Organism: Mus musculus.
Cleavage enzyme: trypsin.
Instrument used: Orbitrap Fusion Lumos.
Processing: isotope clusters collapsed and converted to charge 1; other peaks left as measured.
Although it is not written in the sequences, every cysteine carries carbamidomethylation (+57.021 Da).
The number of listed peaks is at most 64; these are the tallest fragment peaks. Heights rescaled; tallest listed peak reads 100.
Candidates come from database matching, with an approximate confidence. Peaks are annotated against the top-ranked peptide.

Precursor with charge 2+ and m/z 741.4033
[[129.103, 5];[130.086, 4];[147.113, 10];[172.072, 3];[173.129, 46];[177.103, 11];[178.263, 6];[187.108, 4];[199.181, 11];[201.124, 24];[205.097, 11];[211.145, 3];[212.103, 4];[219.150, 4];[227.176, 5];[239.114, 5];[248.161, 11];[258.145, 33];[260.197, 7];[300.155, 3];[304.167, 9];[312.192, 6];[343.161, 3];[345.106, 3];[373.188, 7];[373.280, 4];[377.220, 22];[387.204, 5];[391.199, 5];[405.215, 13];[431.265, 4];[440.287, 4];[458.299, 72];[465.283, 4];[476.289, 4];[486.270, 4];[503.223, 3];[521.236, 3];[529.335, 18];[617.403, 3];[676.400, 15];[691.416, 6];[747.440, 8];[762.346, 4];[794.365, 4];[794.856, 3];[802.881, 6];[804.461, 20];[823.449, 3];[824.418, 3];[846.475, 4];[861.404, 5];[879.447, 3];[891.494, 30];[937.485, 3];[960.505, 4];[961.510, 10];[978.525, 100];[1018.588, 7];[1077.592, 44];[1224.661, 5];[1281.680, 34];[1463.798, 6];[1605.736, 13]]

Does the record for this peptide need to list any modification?
No, none to report.

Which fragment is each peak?
129.103 y1-18; 130.086 y1-17; 147.113 y1; 173.129 a2; 177.103 GF-28 internal; 187.108 VS internal; 201.124 b2; 205.097 GF internal; 211.145 PL internal; 248.161 y2; 258.145 b3; 304.167 GFV internal; 312.192 PLT internal; 377.220 a4; 387.204 b4-18; 391.199 GFVS internal; 405.215 b4; 440.287 y4-18; 458.299 y4; 486.270 b5-18; 529.335 y5; 676.400 y6; 747.440 y7; 804.461 y8; 891.494 y9; 978.525 y10; 1077.592 y11; 1224.661 y12; 1281.680 y13

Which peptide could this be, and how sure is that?
SIGFVSSGAFAPLTK, almost certain

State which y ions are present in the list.
y1, y2, y4, y5, y6, y7, y8, y9, y10, y11, y12 and y13.

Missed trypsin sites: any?
Missed cleavages: none.

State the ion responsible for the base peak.
The m/z 978.525 peak is y10, meaning the last 10 residues (SSGAFAPLTK), charge 1+.

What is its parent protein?
E3 ubiquitin-protein ligase TRIM71 (Trim71, Q1PSW8), residues 461 to 475.